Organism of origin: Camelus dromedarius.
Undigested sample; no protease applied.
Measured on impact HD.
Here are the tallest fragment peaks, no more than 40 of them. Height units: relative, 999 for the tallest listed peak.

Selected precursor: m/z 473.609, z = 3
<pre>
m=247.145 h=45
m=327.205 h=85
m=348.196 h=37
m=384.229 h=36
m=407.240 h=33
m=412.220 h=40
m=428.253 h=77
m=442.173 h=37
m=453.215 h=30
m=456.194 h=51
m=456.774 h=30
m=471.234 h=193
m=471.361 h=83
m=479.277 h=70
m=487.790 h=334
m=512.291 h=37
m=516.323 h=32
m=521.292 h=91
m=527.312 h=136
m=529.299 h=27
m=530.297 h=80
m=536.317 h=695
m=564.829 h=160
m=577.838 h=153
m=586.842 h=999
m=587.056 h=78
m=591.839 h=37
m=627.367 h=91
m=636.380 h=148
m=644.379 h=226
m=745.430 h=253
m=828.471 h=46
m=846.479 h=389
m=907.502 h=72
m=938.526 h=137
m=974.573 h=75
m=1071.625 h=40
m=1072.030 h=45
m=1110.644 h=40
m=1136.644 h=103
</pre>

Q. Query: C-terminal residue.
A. Leucine or isoleucine, L/I.

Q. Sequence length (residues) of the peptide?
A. The peptide is 13 residues long.

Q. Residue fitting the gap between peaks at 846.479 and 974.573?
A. Gap of 128.094 observed, consistent with residue mass 128.095 for lysine (K).

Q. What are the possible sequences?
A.
1. FVTPKTTGARVEL (confident, 99%)

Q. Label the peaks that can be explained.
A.
y11++	586.842
y10++	536.317
y8	846.479
y9++	487.790
y7	745.430
y6	644.379
y11-H2O++	577.838
y12++	636.380
y10-H2O++	527.312
internal-TPK	327.205
internal-TPKT	428.253
y9	974.573
y9-NH3++	479.277
y8-H2O	828.471
b2	247.145
y10	1071.625
b3	348.196
y4	516.323

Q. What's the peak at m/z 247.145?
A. m/z 247.145, ion b2, the first 2 residues (FV), charge 1+.

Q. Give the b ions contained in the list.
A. b2 and b3.